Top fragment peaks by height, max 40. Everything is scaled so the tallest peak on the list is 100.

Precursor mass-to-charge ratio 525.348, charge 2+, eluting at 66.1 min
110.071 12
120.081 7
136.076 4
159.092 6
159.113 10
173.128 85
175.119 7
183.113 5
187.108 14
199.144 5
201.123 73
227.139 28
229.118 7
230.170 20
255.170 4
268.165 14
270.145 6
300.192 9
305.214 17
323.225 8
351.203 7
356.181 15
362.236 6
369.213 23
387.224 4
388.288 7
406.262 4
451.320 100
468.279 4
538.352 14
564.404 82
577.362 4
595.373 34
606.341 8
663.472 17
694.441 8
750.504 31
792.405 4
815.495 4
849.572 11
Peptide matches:
  TVVSVLK[TMTpro]	secure
Molecular formula: C42[13C]7H89N9[15N]2O13; Calculated monoisotopic mass: 1048.6817 Da; Explained intensity: 67%; Bonds covered: 5 of 6; From protein: Polypeptide N-acetylgalactosaminyltransferase 2 (Galnt2, Q6PB93); Residues: 154-160; Observed mass: 1048.681 Da
Fragment assignments: y(1) at 451.320 | a(2) at 173.128 | y(2) at 564.404 | b(2) at 201.123 | y(4) at 750.504 | b(4)-H2O at 369.213 | tag ion at 305.214 | y(3) at 663.472 | VS internal at 187.108 | y(5) at 849.572 | VS-CO internal at 159.113 | b(3) at 300.192 | VV internal at 199.144 | b(2)-H2O at 183.113 | b(4) at 387.224 | b(5)-H2O at 468.279

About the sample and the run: The sample was taken from Mus musculus. Experimental condition: material: chondrocytes; extract: total protein (unenriched); fraction: 06. Digestion of the proteins employed trypsin. The experiment used Orbitrap Fusion Lumos as its mass spectrometer.